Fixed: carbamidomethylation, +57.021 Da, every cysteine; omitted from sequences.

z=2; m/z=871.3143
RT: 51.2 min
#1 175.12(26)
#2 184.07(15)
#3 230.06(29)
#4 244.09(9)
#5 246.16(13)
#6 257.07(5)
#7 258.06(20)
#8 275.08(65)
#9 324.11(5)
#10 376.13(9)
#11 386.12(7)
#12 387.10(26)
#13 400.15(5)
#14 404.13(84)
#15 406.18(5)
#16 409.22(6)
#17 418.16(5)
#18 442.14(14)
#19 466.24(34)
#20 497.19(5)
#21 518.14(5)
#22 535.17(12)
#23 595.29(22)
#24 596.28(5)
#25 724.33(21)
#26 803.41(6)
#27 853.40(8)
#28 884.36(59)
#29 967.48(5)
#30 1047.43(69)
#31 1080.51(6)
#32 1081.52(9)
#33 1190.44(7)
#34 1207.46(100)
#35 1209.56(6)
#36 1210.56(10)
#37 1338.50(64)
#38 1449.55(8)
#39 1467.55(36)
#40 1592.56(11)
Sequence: CNEMCYCEEGYAR (99%)
Chemical formula: C68H100N20O26S4; Calculated monoisotopic mass: 1740.6000 Da; Matched intensity: 83%; Cleavages seen: 11 of 12; Source protein: Zonadhesin-like (A0A8R2R4Q9); Organism: Bombyx mori; Precursor neutral mass: 1740.614 Da
What each peak is: 175.12 [y1] | 244.09 [int. NE] | 246.16 [y2] | 257.07 [b2-H2O] | 258.06 [b2-NH3] | 275.08 [b2] | 324.11 [int. CY] | 376.13 [a3] | 386.12 [b3-H2O] | 387.10 [b3-NH3] | 404.13 [b3] | 409.22 [y3] | 466.24 [y4] | 518.14 [b4-NH3] | 535.17 [b4] | 595.29 [y5] | 724.33 [y6] | 884.36 [y7] | 1047.43 [y8] | 1190.44 [y9-NH3] | 1207.46 [y9] | 1338.50 [y10] | 1449.55 [y11-H2O] | 1467.55 [y11]

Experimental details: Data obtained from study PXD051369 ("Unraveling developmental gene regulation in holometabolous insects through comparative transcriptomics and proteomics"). This one is from Bombyx mori. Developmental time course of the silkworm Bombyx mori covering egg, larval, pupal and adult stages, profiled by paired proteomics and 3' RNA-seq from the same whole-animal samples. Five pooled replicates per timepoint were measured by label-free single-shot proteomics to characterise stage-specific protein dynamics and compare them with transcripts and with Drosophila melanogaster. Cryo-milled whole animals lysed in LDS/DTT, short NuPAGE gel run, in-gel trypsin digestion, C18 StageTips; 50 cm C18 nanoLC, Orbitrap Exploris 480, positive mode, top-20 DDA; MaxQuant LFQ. The sample: material: whole animal; time: egg, freshly laid (white); stage: egg. The protease here was trypsin. The fragmentation method was HCD, and the measurements were made on Orbitrap Exploris 480.